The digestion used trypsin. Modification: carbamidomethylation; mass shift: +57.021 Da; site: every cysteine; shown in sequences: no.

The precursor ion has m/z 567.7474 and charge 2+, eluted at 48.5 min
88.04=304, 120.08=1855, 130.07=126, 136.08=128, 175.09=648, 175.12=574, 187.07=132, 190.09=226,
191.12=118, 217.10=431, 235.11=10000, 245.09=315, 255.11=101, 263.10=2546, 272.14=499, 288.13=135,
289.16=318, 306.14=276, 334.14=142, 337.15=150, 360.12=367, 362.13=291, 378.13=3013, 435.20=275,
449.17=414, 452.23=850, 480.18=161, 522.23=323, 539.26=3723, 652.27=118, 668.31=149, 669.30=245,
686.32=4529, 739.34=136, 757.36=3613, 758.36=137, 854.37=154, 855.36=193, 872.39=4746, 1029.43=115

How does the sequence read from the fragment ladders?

In neutral form, the 2+ precursor at m/z 567.7474 has a mass of 1133.480 Da.

For the y series, read from the C-terminus and start from water plus a proton (19.018):
y1 175.12: +156.10 = R
y2 289.16: +114.04 = N
y3 452.23: +163.07 = Y
y4 539.26: +87.03 = S
y5 686.32: +147.06 = F
y6 757.36: +71.04 = A
y7 872.39: +115.03 = D
Remaining mass between the last y ion and MH+: 262.10 = a gap, perhaps D + F, or M + M

Series: b; read from: N-terminus; start: a proton (1.007):
b2 263.10: +262.09 = a gap, perhaps D + F, or M + M
b3 378.13: +115.03 = D
b4 449.17: +71.04 = A

Result: [262.09]DAFSYNR, incomplete where a mass is shown.

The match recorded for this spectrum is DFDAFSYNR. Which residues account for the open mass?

- DF: calculated 262.095, observed 262.09
The whole peptide comes to 1133.478 Da, against 1133.480 measured.

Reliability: confident
Peak identities:
- a1, 88.04
- immonium F, 120.08
- immonium Y, 136.08
- y1, 175.12
- DA internal, 187.07
- a2, 235.11
- b2-18, 245.09
- b2, 263.10
- y2-17, 272.14
- AFS-18 internal, 288.13
- y2, 289.16
- AFS internal, 306.14
- FDA internal, 334.14
- b3-18, 360.12
- b3, 378.13
- y3-17, 435.20
- b4, 449.17
- y3, 452.23
- y4-17, 522.23
- y4, 539.26
- y5-18, 668.31
- y5-17, 669.30
- y5, 686.32
- y6, 757.36
- y7-17, 855.36
- y7, 872.39